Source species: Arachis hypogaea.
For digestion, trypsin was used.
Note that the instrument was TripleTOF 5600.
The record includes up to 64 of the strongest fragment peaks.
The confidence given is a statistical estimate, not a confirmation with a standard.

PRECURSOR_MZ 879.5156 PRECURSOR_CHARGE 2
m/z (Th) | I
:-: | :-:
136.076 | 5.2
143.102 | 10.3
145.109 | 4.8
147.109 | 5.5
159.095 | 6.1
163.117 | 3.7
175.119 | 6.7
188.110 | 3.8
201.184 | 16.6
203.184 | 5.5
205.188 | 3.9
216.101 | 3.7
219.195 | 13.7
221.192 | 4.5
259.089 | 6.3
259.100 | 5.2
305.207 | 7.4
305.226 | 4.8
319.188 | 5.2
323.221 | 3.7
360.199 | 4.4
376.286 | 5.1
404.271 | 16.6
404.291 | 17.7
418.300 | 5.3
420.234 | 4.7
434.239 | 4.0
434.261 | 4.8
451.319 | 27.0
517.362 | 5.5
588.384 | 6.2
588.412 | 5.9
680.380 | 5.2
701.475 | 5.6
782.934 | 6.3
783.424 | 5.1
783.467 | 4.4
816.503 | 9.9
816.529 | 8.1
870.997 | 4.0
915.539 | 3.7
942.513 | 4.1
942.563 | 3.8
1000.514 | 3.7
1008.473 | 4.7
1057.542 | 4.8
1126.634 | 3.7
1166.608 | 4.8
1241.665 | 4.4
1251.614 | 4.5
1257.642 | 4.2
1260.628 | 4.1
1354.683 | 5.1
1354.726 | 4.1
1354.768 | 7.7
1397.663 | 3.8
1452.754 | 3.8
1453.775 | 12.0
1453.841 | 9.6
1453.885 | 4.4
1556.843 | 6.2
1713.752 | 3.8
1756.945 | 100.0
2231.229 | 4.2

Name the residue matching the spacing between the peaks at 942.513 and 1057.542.
The two peaks differ by 115.029; this matches aspartate (D), residue mass 115.027.

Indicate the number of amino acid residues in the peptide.
Its length is 10 residues.

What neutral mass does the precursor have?
Subtract 1.00728 from the m/z and multiply the result by 2: 1757.017 Da.

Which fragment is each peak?
451.319 -> y(1) +K(+304.21); 680.380 -> y(3) +ND; 942.513 -> y(5) +VY; 1057.542 -> y(6) +D; 1241.665 -> y(8) +AL; 1354.768 -> y(9) +L; 404.271 -> b(1) +(+304.21)-V; 517.362 -> b(2) +L; 588.412 -> b(3) +A; 701.475 -> b(4) +L; 816.503 -> b(5) +D; 376.286 -> a(1); 870.997 -> p-NH3(2+); 136.076 -> immonium Y

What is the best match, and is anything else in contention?
(+304.21)-VLALDVYNDK(+304.21)
Probability correct: 99%

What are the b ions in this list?
b1, b2, b3, b4 and b5.

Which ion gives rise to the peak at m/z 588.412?
The ion at m/z 588.412 is b(3), corresponding to the first 3 residues (VLA), charge 1+.